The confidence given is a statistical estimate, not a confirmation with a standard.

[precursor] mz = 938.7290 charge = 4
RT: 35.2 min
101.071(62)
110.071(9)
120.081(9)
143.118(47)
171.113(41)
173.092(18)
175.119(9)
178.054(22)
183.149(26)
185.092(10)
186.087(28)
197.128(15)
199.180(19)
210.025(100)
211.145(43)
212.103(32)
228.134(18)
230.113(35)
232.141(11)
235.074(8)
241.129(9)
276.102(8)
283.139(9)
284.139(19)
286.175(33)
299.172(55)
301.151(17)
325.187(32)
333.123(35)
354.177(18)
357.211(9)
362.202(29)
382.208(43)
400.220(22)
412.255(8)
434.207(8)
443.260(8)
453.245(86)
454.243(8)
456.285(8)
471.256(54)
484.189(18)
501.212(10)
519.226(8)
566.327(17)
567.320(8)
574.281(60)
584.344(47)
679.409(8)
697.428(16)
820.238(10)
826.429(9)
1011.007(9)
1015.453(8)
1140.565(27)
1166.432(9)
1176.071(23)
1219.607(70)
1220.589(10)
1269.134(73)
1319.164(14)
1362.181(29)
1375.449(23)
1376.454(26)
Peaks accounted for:
mz,ion
101.071,imm(Q)
110.071,imm(H)
143.118,a2
171.113,b2
173.092,internal TA
186.087,internal GGA
212.103,internal QT-H2O
228.134,internal VQ
230.113,internal QT
235.074,internal M(+15.99)S
276.102,internal GAM(+15.99)
283.139,internal QTA-H2O
286.175,internal TAI
299.172,b3
301.151,internal QTA
333.123,internal GGAM(+15.99)
357.211,internal VVSA
382.208,b4-H2O
400.220,b4
443.260,a5
453.245,b5-H2O
471.256,b5
566.327,b6-H2O
567.320,b6-NH3
584.344,b6
679.409,b7-H2O
697.428,b7
1011.007,y18²⁺
1140.565,y20²⁺
1176.071,y21²⁺
1219.607,y22²⁺
1269.134,y23²⁺
1362.181,y25²⁺
Interpretation: AVQTAILGGAM(+15.99)SVVSAC(+57.02)VLLT(+27.99)QC(+57.02)LRDLAQHPDGGAK
ID confidence: 25%
Could also be: AVQTAILGGAM(+15.99)SVVSAC(+57.02)VLLTQC(+57.02)LRDLAQHPDGGAK(+27.99), probability 5%; other, probability 70%
The doubt is over which residue is modified.

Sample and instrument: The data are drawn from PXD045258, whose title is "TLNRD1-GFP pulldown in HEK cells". Sample origin: Homo sapiens. Sample details: strain: HEK293T; material: cell lysate; genotype: transient expression of GFP-TLNRD1; treatment: GFP-TLNRD1 bait; medium: DMEM with 10% fetal bovine serum; extract: GFP-Trap pulldown. Enzymatic digestion was performed using trypsin. Acquisition details: instrument Orbitrap Fusion Lumos, fragmentation HCD.